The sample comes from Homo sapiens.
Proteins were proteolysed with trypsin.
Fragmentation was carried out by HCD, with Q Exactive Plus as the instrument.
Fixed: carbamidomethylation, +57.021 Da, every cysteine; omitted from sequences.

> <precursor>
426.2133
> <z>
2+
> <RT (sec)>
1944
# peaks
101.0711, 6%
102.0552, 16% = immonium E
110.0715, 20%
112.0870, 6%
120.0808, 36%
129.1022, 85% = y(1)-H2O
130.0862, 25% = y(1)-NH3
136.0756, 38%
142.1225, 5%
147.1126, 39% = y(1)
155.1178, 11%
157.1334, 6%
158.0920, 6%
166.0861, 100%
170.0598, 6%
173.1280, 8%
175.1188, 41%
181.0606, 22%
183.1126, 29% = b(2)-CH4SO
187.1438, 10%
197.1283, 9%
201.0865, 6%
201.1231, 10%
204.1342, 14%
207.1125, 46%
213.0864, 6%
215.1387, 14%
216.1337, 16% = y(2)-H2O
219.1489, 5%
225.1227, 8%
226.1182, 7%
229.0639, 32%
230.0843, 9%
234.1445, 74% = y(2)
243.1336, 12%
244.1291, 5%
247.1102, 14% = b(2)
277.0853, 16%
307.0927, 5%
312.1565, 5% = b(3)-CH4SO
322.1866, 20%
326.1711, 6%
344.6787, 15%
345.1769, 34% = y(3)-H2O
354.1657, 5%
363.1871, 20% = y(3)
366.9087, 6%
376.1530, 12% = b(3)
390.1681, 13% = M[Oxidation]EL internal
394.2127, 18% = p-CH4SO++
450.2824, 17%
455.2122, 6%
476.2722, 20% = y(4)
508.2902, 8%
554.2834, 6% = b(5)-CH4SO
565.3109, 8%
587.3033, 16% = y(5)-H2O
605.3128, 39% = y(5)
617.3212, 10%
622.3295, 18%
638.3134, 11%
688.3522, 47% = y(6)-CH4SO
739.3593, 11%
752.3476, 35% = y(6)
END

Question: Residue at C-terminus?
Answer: The residue is lysine (K).

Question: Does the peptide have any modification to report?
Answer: Yes, it is modified: oxidation on M2.

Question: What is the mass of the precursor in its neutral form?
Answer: In daltons, 850.412, from (m/z − 1.00728) × 2.

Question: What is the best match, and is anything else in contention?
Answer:
#1 VM[Oxidation]ELESK | 99%

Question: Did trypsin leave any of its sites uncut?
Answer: No missed cleavages.

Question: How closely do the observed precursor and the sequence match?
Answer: The error is +1.7 ppm, given a calculated m/z of 426.2126.

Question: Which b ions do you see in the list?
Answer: b2 and b3.

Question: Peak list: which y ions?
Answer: y1, y2, y3, y4, y5 and y6.